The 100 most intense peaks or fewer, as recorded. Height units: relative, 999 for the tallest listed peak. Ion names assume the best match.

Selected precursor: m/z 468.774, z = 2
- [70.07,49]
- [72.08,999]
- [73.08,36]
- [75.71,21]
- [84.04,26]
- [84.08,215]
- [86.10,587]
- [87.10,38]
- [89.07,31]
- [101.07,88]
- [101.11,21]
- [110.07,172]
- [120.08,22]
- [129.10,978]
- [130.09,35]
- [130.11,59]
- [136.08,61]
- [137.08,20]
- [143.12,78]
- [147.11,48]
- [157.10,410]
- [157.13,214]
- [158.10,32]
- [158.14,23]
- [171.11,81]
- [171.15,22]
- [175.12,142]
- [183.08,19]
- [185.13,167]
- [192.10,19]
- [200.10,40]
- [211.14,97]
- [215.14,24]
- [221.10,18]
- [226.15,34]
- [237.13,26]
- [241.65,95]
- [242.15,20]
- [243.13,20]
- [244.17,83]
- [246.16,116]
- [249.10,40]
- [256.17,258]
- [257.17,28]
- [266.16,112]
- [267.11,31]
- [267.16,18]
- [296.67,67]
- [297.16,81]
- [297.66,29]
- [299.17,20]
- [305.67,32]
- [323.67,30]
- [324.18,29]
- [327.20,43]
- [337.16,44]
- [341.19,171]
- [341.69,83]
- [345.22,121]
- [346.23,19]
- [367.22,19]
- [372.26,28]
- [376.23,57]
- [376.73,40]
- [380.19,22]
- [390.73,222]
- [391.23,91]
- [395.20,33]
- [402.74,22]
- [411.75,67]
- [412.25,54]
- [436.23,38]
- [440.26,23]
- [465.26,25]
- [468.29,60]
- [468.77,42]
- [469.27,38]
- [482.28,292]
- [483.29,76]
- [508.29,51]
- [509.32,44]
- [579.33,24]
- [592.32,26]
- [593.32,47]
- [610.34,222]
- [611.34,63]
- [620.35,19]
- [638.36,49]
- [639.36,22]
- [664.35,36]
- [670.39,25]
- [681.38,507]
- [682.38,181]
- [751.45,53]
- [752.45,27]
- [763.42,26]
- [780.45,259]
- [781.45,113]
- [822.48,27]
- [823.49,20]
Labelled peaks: y1 175.12; y2 246.16; y3 345.22; y4 482.28; y4++ 241.65; y5 610.34; y5++ 305.67; y6 681.38; y6++ 341.19; y7 780.45; y7++ 390.73; y8++ 440.26; b2 157.10; b3 256.17; b4 327.20; b6 592.32; y4-NH3 465.26; y5-NH3 593.32; y5-NH3++ 297.16; y6-NH3 664.35; y7-NH3 763.42; a2 129.10; precursor++ 468.77; int. VA-CO 143.12; int. VA 171.11; int. AQ 200.10; int. HV 237.13; int. VAQ 299.17; int. AQH 337.16; int. VAQH 436.23; Imm-V 72.08; Imm-Q-NH3 84.04; Imm-Q 101.07; Imm-H 110.07; Imm-V 13C 73.08; a2 13C 130.11; b2 13C 158.10; y4++ 13C 242.15; b3 13C 257.17; y5-NH3++ 13C 297.66; y6++ 13C 341.69; y3 13C 346.23; y7++ 13C 391.23; precursor++ 13C 469.27; y4 13C 483.29; y5 13C 611.34; y6 13C 682.38; y7 13C 781.45
Peptide matches:
  GVVAQHVAR | 0.99
Mods: none
Theoretical neutral mass: 935.5301 Da
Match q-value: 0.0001
Source protein: Coenzyme F420 hydrogenase subunit alpha (frhA, P19496)

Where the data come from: Sample details: organism: SEM1b microbial consortium (Ruminiclostridium thermocellum, Coprothermobacter proteolyticus, Methanothermobacter thermautotrophicus and others); material: cells from culture; medium: spruce cellulose medium; time: 23 h. Proteolytic enzyme: trypsin. Fragmentation: HCD; instrument: Q Exactive.